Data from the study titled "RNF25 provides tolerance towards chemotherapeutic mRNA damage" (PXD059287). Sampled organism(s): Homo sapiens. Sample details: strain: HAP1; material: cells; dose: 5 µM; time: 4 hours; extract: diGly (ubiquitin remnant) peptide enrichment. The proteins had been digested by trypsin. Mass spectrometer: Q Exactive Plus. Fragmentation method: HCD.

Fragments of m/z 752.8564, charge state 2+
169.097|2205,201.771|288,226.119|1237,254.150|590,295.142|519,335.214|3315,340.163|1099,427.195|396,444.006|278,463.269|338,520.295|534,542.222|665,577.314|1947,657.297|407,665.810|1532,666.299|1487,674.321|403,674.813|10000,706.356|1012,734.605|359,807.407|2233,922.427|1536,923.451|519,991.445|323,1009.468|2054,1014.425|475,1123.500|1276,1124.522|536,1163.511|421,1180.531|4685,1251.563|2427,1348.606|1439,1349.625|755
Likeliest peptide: GVPAGNSDTEGGQPGR[Label:13C(6)] (0.99)
PTMs: a heavy SILAC label on R16 | Molecular formula: C53[13C]6H95N21O25 | Monoisotopic mass: 1503.7009 Da | Cleavages seen: 12 of 15 | From protein: Apoptotic chromatin condensation inducer in the nucleus (ACIN1, Q9UKV3) | Location: 832-847 | Taxon: Homo sapiens | Observed mass: 1503.698 Da | Order taken from the database: G1-V2, P14-R16
Peak labels:
internal-PA	169.097
internal-QP	226.119
b3	254.150
y3	335.214
internal-PAGN	340.163
internal-PAGNS	427.195
y4	463.269
y5	520.295
internal-PAGNSD	542.222
y6	577.314
y14-H2O^2+	665.810
y14-NH3^2+	666.299
y14^2+	674.813
y7	706.356
y8	807.407
y9	922.427
y10-H2O	991.445
y10	1009.468
y11	1123.500
y12-NH3	1163.511
y12	1180.531
y13	1251.563
y14	1348.606